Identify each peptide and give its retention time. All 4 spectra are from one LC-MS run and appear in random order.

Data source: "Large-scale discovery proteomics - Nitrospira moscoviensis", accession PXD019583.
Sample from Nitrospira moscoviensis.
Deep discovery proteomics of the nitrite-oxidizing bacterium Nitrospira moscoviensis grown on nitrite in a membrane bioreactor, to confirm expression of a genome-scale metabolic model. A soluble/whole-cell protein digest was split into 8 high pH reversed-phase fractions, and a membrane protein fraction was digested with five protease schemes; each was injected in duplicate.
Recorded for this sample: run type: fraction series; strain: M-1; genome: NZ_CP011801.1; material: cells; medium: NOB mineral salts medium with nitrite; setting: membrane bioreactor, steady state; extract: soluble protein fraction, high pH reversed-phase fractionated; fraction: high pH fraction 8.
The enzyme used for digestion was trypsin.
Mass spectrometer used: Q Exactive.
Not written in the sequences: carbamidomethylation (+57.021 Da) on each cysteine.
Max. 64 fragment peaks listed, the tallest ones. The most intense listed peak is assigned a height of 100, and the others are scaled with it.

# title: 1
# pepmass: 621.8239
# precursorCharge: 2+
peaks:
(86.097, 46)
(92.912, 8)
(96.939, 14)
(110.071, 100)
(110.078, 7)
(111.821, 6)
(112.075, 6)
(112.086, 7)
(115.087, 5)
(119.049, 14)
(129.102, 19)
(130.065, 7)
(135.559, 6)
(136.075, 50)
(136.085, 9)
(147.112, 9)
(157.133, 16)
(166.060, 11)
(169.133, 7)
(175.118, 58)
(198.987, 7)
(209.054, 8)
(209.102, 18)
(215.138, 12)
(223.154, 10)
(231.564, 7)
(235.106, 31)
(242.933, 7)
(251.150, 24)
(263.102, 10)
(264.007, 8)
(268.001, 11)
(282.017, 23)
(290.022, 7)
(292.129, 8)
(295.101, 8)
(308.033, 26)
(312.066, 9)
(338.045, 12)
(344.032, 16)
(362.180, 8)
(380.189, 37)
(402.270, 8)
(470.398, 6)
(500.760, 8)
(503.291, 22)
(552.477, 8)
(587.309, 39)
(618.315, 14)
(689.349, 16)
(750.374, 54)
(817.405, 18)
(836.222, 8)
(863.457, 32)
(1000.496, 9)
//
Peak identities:
| m/z | ion |
|---|---|
| 175.118 | y1 |
| 587.309 | y5 |
| 750.374 | y6 |
| 863.457 | y7 |
| 500.760 | y8++ |
| 380.189 | b3 |
| 362.180 | b3-H2O |
| 215.138 | a2 |
| 223.154 | internal-HL-CO |
| 251.150 | internal-HL |
| 86.097 | immonium L/I |
| 110.071 | immonium H |
| 112.086 | immonium R-NH3 |
| 136.075 | immonium Y |
Assignment: LEHLYPSLDR
Est. probability: 99%
RT: 40.6 min

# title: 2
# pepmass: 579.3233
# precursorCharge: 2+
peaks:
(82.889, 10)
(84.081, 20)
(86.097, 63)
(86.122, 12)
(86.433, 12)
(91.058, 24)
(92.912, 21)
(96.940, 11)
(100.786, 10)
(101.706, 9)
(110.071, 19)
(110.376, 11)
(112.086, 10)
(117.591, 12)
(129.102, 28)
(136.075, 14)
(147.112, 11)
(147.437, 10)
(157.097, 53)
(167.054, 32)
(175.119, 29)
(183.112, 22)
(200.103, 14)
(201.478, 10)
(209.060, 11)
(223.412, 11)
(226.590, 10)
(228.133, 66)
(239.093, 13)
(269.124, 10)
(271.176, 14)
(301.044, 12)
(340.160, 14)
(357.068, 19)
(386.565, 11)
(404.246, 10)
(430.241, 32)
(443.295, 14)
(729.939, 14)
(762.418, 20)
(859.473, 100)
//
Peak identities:
| m/z | ion |
|---|---|
| 175.119 | y1 |
| 762.418 | y6 |
| 859.473 | y7 |
| 430.241 | y7++ |
| 157.097 | b2 |
| 228.133 | b3 |
| 129.102 | a2 |
| 200.103 | internal-GAA |
| 340.160 | internal-PNQ |
| 112.086 | immonium R-NH3 |
Assignment: VGAAPNQVVFR
Est. probability: 99%
RT: 37.7 min

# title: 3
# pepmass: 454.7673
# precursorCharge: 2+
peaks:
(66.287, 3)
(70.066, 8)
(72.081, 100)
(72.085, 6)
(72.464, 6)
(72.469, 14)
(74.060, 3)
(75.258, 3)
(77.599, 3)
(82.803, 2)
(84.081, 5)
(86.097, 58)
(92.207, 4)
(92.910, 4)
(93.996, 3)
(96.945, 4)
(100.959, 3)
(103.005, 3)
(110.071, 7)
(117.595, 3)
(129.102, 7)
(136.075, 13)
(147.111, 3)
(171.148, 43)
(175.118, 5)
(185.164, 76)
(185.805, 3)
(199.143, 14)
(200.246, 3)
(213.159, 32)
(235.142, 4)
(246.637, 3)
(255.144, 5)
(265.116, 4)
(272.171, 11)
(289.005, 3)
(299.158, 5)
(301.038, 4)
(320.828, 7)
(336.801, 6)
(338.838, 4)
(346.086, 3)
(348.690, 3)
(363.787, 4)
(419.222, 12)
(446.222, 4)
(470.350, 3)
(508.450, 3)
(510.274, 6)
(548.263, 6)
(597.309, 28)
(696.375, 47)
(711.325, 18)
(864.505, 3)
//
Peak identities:
| m/z | ion |
|---|---|
| 175.118 | y1 |
| 272.171 | y2 |
| 510.274 | y4 |
| 597.309 | y5 |
| 299.158 | y5++ |
| 696.375 | y6 |
| 348.690 | y6++ |
| 213.159 | b2 |
| 255.144 | y2-NH3 |
| 246.637 | y4-H2O++ |
| 185.164 | a2 |
| 70.066 | immonium P |
| 72.081 | immonium V |
| 74.060 | immonium T |
| 86.097 | immonium L/I |
| 110.071 | immonium H |
Assignment: VIVSTHPR
Est. probability: 99%
RT: 9.3 min

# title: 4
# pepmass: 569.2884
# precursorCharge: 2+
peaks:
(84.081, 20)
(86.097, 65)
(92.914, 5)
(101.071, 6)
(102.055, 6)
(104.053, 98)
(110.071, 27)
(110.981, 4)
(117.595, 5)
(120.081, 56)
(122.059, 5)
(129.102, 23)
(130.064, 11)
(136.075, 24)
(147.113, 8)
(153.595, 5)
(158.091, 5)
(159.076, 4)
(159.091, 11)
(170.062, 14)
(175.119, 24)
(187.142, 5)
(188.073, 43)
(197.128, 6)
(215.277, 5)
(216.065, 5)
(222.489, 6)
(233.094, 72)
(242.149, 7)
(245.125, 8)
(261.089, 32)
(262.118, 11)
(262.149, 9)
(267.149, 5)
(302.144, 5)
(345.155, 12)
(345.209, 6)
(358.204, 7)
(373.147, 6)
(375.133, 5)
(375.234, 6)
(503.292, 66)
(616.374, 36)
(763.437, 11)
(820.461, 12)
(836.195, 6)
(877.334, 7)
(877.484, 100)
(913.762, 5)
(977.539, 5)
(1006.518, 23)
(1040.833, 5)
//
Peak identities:
| m/z | ion |
|---|---|
| 175.119 | y1 |
| 262.149 | y2 |
| 375.234 | y3 |
| 503.292 | y5 |
| 616.374 | y6 |
| 763.437 | y7 |
| 820.461 | y8 |
| 877.484 | y9 |
| 1006.518 | y10 |
| 261.089 | b2 |
| 375.133 | b4 |
| 158.091 | y1-NH3 |
| 245.125 | y2-NH3 |
| 358.204 | y3-NH3 |
| 233.094 | a2 |
| 242.149 | internal-LGA |
| 262.118 | internal-GGF |
| 86.097 | immonium L/I |
| 102.055 | immonium E |
| 104.053 | immonium M |
| 120.081 | immonium F |
Assignment: MEGGFLGALSR
Est. probability: 99%
RT: 63.5 min